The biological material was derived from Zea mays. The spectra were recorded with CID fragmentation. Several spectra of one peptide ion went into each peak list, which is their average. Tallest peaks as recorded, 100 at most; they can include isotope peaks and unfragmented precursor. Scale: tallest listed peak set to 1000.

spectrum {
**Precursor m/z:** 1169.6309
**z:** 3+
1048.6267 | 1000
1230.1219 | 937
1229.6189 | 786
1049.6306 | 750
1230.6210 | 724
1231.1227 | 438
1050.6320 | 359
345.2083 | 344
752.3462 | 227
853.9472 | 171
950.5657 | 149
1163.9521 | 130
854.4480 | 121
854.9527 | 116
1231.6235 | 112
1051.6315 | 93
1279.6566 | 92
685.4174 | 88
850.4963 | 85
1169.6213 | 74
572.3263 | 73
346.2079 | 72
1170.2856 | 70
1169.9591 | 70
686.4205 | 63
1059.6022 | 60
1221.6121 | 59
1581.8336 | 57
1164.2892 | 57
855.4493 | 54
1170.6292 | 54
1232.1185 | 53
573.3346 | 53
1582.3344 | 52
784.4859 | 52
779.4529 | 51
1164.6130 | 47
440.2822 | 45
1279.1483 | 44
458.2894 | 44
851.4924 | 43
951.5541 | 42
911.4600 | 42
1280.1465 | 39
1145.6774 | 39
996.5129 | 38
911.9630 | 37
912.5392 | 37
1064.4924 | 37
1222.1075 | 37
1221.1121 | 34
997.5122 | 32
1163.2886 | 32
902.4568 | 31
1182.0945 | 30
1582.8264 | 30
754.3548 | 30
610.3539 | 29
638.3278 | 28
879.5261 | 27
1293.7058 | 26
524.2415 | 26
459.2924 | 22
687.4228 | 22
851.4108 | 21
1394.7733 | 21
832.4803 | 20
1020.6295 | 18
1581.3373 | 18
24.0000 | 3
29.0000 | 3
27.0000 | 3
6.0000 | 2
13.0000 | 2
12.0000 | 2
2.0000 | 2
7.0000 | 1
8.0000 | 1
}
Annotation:
345.2083: y3
458.2894: y4
572.3263: y5
685.4174: y6
784.4859: y7
912.5392: y8
1059.6022: y9
1293.7058: y11
853.9472: y15++
911.4600: y16++
996.5129: y18++
1279.6566: y24++
440.2822: b5
850.4963: b9
1048.6267: b11
1145.6774: b12
902.4568: y16-H2O++
1221.1121: y23-H2O++
1221.6121: y23-NH3++
832.4803: b9-H2O
1020.6295: a11
1163.9521: parent-NH3+++
1169.6213: parent+++
346.2079: y3 13C
459.2924: y4 13C
573.3346: y5 13C
686.4205: y6 13C
687.4228: y6 13C2
851.4924: b9 13C
854.4480: y15++ 13C
854.9527: y15++ 13C2
855.4493: y15++ 13C3
911.9630: y16++ 13C
1049.6306: b11 13C
1050.6320: b11 13C2
1051.6315: b11 13C3
1164.2892: parent-NH3+++ 13C
1164.6130: parent-NH3+++ 13C2
1169.9591: parent+++ 13C
1170.2856: parent+++ 13C2
1170.6292: parent+++ 13C3
1222.1075: y23-NH3++ 13C
1280.1465: y24++ 13C
Proposed sequence: VGLVAPVDVVVPPGN[Deamidated]TGLDPSQTSFFQVLNIPTK
P(correct): 99%
Calculated mass: 3505.8708 Da